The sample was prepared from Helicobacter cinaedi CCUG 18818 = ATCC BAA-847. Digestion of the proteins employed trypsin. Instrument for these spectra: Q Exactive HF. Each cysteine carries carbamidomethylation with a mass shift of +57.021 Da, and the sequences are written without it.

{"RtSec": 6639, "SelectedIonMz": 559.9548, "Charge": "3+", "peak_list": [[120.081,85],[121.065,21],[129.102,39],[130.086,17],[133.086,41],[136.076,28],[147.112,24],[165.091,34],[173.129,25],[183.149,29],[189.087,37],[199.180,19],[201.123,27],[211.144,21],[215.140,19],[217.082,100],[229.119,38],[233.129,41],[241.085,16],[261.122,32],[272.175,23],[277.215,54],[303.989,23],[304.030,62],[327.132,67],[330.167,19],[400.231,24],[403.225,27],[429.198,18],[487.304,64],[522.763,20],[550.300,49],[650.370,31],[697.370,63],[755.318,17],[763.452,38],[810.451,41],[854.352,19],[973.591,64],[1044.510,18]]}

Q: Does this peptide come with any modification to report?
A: No, none to report.

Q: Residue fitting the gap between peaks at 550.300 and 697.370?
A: The distance between the peaks is 147.070, which fits the residue mass of phenylalanine (F), 147.068.

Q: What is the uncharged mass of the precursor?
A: A neutral mass of 1676.843 Da follows from (m/z − 1.00728) × 3.

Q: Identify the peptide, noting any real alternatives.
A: VEAEPNDIIFFGAGAK
How sure: 99%
Other candidates: none close

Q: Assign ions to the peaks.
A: 120.081 imm. F, 129.102 y1-H2O, 130.086 y1-NH3, 147.112 y1, 201.123 a2, 229.119 b2, 327.132 PND internal, 403.225 y5, 429.198 b4, 550.300 y6, 697.370 y7, 755.318 b7, 810.451 y8
Further peaks fit a co-eluting peptide: SEILPYPILHLPQR (3+, m/z 559.32): 217.082 b2, 330.167 b3, 400.231 y3, 650.370 y5, 973.591 y8